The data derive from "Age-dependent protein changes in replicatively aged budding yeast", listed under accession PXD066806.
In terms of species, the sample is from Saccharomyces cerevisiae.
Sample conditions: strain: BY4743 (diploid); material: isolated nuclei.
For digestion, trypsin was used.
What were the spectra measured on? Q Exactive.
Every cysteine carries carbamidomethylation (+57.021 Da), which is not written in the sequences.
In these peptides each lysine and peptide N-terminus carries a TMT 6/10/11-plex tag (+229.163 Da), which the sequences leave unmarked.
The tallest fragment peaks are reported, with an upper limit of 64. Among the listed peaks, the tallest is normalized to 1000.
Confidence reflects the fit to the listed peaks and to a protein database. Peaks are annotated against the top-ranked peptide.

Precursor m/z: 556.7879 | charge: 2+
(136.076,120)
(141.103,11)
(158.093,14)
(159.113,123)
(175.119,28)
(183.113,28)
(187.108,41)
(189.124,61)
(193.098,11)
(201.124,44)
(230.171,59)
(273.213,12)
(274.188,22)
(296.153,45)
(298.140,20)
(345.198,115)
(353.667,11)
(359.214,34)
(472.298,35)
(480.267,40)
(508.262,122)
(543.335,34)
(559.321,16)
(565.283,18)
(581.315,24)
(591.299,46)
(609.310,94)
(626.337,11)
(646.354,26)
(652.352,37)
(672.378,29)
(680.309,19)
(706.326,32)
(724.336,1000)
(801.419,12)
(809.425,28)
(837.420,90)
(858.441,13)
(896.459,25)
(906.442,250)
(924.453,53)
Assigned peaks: [(189.124, "y2"), (345.198, "b1"), (508.262, "b2"), (609.310, "b3"), (724.336, "b4"), (837.420, "b5"), (924.453, "b6"), (591.299, "b3-H2O"), (706.326, "b4-H2O"), (906.442, "b6-H2O"), (480.267, "a2"), (581.315, "a3"), (809.425, "a5"), (896.459, "a6"), (159.113, "SV-CO internal"), (183.113, "IS-H2O internal"), (187.108, "SV internal"), (201.124, "IS internal"), (136.076, "Y immonium"), (230.171, "whole tag")]
Putative IDs:
  DYTDISVA | 99%
Mods: only the fixed ones; Calculated monoisotopic mass: 1111.5600 Da; Error: +1.1 ppm; Bonds covered: 6 of 7; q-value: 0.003; Neutral mass: 1111.561 Da; Termini: one end was not made by the enzyme; Order taken from the database: V7-A8